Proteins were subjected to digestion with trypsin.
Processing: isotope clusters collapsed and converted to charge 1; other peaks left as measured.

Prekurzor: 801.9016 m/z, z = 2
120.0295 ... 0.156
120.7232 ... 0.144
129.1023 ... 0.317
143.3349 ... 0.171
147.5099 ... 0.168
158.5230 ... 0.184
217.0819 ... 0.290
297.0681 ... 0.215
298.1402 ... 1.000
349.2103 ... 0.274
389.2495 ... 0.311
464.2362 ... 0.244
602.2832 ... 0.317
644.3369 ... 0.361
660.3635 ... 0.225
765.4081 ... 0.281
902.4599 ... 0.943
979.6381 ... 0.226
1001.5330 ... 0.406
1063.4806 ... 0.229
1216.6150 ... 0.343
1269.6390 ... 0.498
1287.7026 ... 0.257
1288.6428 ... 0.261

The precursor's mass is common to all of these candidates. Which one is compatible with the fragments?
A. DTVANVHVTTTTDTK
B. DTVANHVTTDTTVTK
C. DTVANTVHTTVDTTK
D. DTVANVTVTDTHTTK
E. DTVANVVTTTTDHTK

Answer: C
The number of matched b and y ions is 4 for A, 4 for B, 9 for C, 5 for D and 3 for E.

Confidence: 0.99
Identified fragments:
- b3-H2O, 298.1402
- y8, 902.4599
- y12-H2O, 1269.6390
- y9, 1001.5330
- y12++, 644.3369
- y11, 1216.6150
- y1-H2O, 129.1023
- b6, 602.2832
- b2, 217.0819
- y7, 765.4081
- y3, 349.2103
- y4, 464.2362